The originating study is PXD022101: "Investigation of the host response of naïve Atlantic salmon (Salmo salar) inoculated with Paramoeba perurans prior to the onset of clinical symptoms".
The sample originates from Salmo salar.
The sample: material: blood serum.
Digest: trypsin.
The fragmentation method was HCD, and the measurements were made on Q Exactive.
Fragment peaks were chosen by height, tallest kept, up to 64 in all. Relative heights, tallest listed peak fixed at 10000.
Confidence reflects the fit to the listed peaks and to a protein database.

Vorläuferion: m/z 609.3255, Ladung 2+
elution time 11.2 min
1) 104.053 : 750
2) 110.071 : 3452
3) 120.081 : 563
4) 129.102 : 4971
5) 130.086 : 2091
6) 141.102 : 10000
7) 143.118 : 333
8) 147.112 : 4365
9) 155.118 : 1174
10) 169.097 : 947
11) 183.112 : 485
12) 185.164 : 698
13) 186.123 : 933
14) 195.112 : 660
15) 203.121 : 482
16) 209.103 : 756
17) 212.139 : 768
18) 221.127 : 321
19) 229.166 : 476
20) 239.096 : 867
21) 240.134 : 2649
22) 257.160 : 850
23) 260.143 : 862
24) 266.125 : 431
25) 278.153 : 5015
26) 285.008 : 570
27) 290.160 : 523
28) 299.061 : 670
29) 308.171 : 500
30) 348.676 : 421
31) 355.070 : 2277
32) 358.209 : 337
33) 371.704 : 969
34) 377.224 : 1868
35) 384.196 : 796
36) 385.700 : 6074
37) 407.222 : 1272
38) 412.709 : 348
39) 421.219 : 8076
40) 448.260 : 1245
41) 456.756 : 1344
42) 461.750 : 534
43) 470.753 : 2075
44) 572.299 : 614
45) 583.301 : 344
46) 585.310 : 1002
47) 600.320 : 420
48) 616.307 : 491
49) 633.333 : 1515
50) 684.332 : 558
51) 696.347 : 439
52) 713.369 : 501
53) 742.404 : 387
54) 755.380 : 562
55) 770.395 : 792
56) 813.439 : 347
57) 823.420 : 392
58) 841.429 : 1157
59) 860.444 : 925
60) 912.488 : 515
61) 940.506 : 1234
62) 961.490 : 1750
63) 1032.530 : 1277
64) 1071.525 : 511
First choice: K[Carbamidomethyl]ATFQHAVMK
Assignment confidence: moderate
Other candidates: [Carbamidomethyl]-KATFQHAVMK - very low
The site of the modification is ambiguous.
From protein: Albumin 1 (alb1, P21848); Protein positions: 200-209
Marked peaks under the best match: 104.053 -> immonium M, 110.071 -> immonium H, 120.081 -> immonium F, 129.102 -> y1-H2O, 130.086 -> y1-NH3, 147.112 -> y1, 209.103 -> internal HA, 229.166 -> a2, 240.134 -> b2-NH3, 257.160 -> b2, 260.143 -> y2-H2O, 266.125 -> internal QH, 278.153 -> y2, 308.171 -> internal HAV, 348.676 -> y6-NH3²⁺, 358.209 -> b3, 377.224 -> y3, 385.700 -> b6²⁺, 412.709 -> b7-NH3²⁺, 421.219 -> b7²⁺, 448.260 -> y4, 461.750 -> b8-H2O²⁺, 470.753 -> b8²⁺, 585.310 -> y5, 600.320 -> prec-H2O²⁺, 616.307 -> b5-NH3, 633.333 -> b5, 696.347 -> y6-NH3, 713.369 -> y6, 770.395 -> b6, 813.439 -> a7, 823.420 -> b7-H2O, 841.429 -> b7, 860.444 -> y7, 940.506 -> b8, 961.490 -> y8, 1032.530 -> y9, 1071.525 -> b9